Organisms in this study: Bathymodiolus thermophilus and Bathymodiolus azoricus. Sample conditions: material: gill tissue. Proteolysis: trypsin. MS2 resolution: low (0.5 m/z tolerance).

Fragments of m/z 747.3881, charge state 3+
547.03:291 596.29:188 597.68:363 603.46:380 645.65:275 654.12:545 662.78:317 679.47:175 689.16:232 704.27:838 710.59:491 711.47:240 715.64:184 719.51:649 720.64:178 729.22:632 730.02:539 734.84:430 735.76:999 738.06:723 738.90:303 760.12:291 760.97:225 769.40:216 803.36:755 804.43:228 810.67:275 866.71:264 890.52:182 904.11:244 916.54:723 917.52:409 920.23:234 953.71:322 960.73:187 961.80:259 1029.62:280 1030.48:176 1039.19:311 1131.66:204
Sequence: QTTAHNDDKVTIIVTDVAGNK
Confidence: strong
Modified residues: none; Error: -0.9 ppm; Intensity explained: 42%; Backbone bonds with an ion: 7 of 20; Precursor neutral mass: 2239.142 Da; Residues the ladder does not order: Q1-A4, H5-D8, K9-T11, D16-K21
Fragment annotation:
- b10-H2O^2 or b15^3, 547.03
- y6, 603.46
- b12^2, 662.78
- y13^2, 679.47
- y7, 704.27
- b13^2, 719.51
- b14-H2O^2, 760.12
- b14^2, 769.40
- y8, 803.36
- y8 13C, 804.43
- b15-H2O^2, 810.67
- y9, 916.54
- y9 13C, 917.52
- y17^2, 920.23
- y10, 1029.62
- y10 13C, 1030.48